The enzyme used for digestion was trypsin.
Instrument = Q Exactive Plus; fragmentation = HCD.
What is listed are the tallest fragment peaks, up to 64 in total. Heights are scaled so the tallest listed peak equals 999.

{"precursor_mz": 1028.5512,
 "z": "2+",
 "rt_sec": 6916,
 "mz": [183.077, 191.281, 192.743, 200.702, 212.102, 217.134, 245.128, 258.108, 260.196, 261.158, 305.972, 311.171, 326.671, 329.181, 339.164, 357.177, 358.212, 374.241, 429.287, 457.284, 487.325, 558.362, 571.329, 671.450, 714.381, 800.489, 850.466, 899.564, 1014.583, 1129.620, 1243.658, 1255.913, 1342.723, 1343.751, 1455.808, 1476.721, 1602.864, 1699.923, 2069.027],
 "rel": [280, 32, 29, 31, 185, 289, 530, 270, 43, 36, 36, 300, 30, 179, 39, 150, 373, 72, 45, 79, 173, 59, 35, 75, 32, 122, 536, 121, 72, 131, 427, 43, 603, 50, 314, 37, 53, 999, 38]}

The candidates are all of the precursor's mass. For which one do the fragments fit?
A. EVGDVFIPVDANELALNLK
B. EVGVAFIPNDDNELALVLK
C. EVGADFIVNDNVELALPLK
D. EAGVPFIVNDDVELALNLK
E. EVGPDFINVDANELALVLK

Option D. The b and y ions that match come to 6 for A, 5 for B, 4 for C, 18 for D and 2 for E.

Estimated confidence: secure, 99%
Annotated peaks: 260.196 [y2], 374.241 [y3], 487.325 [y4], 558.362 [y5], 671.450 [y6], 800.489 [y7], 899.564 [y8], 1014.583 [y9], 1129.620 [y10], 1243.658 [y11], 1342.723 [y12], 1455.808 [y13], 1602.864 [y14], 1699.923 [y15], 850.466 [y15^2], 258.108 [b3], 357.177 [b4], 714.381 [b7], 183.077 [b2-H2O], 339.164 [b4-H2O], 329.181 [a4], 217.134 [PF-CO internal], 245.128 [PF internal], 261.158 [FI internal], 358.212 [PFI internal], 457.284 [VPFI internal]